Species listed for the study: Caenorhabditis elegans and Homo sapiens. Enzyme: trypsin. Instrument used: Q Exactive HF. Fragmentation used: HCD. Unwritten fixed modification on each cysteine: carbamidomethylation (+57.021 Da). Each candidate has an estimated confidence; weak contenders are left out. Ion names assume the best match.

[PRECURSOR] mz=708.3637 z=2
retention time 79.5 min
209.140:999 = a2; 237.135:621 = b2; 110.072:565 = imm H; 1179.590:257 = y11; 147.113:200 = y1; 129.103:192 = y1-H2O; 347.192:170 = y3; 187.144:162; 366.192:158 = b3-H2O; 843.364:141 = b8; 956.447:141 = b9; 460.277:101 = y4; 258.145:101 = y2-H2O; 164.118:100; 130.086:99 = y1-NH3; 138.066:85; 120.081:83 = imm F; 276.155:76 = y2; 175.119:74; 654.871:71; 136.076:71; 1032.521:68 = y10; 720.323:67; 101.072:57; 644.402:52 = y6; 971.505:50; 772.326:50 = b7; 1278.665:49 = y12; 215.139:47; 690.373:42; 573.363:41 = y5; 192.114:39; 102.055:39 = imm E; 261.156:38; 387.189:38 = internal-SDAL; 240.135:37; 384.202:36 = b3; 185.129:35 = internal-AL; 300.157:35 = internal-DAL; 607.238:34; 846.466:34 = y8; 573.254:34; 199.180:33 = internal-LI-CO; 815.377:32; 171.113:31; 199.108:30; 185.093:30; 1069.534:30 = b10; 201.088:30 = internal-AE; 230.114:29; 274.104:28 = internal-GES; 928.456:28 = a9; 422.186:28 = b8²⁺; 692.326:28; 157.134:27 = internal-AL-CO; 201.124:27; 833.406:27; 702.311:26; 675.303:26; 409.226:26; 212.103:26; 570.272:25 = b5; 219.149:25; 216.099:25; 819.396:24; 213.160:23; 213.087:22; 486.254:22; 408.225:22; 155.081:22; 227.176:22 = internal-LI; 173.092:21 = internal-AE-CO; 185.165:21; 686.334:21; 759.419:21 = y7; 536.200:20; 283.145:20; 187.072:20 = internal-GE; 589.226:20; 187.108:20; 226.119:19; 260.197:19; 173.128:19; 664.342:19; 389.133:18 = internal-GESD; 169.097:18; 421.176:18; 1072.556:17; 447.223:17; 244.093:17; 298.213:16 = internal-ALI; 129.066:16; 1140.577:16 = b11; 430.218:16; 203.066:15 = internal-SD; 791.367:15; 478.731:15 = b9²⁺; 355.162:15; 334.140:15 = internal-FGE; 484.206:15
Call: HVFGESDALIAEK
Assignment confidence: 99%
Chemical formula: C63H98N16O21
Monoisotopic mass: 1414.7092 Da
Mass error: +2.5 ppm
Backbone bonds with an ion: 11 of 12
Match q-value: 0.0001